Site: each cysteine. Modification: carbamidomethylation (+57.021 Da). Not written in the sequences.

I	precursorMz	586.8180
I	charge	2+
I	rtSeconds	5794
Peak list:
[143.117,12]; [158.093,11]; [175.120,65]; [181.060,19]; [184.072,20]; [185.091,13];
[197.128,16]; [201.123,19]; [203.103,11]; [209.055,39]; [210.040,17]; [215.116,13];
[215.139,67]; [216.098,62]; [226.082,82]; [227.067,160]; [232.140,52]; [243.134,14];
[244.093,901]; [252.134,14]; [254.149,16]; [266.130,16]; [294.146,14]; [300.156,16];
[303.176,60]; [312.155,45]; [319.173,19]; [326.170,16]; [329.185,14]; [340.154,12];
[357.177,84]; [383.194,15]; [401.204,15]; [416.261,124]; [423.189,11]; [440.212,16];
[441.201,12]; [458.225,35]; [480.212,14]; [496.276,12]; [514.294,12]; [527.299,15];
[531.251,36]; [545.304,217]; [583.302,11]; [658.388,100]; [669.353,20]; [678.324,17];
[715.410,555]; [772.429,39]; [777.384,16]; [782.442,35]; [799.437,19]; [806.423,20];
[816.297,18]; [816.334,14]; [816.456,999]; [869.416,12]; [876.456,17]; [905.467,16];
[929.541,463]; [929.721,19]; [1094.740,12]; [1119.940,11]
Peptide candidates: {"DQITGIELAGR": 0.99}
Modifications: none | Molecular formula: C49H85N15O18 | Error: +1.5 ppm | Neutral mass: 1171.621 Da | Residues whose order the peaks leave open: D1-Q2
Peak annotations:
158.09: y1-NH3
175.12: y1
197.13: int IT-H2O
215.12: y2-NH3
215.14: int IT
216.10: a2
226.08: b2-H2O
227.07: b2-NH3
232.14: y2
243.13: int IE
244.09: b2
300.16: int GIE
303.18: y3
329.19: a3
340.15: b3-NH3
357.18: b3
401.20: int TGIE
416.26: y4
440.21: b4-H2O
441.20: b4-NH3
458.23: b4
545.30: y5
658.39: y6
715.41: y7
799.44: y8-NH3
816.46: y8
929.54: y9

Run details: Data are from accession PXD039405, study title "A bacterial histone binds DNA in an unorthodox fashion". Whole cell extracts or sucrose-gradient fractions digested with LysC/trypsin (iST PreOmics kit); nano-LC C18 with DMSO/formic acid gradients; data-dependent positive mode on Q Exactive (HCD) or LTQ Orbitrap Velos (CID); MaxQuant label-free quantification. Proteolysis: trypsin. Tandem mass spectra were obtained by HCD.